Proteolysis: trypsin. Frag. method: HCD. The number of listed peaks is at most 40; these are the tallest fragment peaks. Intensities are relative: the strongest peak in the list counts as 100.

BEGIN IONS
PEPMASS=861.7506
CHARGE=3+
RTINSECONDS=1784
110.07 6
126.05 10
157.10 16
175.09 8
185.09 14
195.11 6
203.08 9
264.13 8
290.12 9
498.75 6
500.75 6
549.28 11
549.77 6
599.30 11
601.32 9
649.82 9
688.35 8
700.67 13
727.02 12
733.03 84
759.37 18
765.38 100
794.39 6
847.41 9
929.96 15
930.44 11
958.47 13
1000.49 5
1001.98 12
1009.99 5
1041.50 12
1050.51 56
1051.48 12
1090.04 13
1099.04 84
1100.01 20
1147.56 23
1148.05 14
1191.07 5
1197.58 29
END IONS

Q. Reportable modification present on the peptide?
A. The answer is no.

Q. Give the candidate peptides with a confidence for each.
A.
  MASPPPSGPPSAAHTPFHQSPVEEK - high, 99%

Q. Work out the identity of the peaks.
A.
ion	m/z
Imm-H	110.07
internal SP-CO	157.10
a2	175.09
internal SP	185.09
internal PP	195.11
b2	203.08
b3	290.12
y10^2	599.30
y5	601.32
y11^2	649.82
y6	688.35
y22^3	765.38
y23^3	794.39
y17^2	929.96
y18^2	958.47
y19^2	1001.98
y20-H2O^2	1041.50
y20^2	1050.51
b22^2	1090.04
y21^2	1099.04
y22^2	1147.56
y23^2	1191.07
y10	1197.58